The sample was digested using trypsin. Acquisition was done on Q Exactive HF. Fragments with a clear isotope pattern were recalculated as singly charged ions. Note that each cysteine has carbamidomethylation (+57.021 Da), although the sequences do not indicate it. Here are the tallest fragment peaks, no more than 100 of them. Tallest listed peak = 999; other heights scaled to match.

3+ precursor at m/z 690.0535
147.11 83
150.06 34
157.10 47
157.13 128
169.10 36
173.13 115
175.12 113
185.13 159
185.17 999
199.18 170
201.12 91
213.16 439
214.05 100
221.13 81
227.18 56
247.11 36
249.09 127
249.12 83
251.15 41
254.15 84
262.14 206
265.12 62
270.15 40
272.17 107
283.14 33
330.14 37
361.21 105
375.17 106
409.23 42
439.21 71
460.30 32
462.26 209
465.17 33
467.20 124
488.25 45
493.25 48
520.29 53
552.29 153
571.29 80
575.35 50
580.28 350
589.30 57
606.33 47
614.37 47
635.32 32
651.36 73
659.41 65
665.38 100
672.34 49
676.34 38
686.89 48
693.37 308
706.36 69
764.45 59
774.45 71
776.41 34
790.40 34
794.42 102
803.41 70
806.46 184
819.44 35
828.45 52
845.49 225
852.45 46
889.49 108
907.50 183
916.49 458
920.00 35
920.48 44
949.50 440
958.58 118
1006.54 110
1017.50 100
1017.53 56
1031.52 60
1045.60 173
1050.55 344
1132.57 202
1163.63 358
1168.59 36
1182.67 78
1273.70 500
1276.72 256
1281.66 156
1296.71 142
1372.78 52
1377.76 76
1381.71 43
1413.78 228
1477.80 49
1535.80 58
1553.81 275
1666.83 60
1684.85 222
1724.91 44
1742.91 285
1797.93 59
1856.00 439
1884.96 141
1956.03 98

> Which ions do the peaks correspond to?
y1 +K	147.11
y2 +D	262.14
y3 +V	361.21
y4 +T	462.26
y5 +I	575.35
y7 +YN	852.45
y8 +P	949.50
y9 +T	1050.55
y10 +I	1163.63
y11 +L	1276.72
y12 +H	1413.78
y15^2 +GNA	828.45
y16 +S	1742.91
y17 +I	1856.00
b2 +LV	213.16
y15-H2O^2	819.44
y16-H2O	1724.91
y17-NH3^2	920.00
a2	185.17
internal SGNA	330.14
internal PYN	375.17
internal PYNI	488.25
internal PYNIT	589.30

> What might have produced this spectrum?
LVISGNAHLITPYNITVDK (prob. 0.99)

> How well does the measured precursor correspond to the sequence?
The calculated m/z is 690.0528, so the error is +1.1 ppm.

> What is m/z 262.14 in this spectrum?
The identity of the m/z 262.14 peak is y2: the last 2 residues (DK), charge 1+.

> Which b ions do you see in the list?
b2.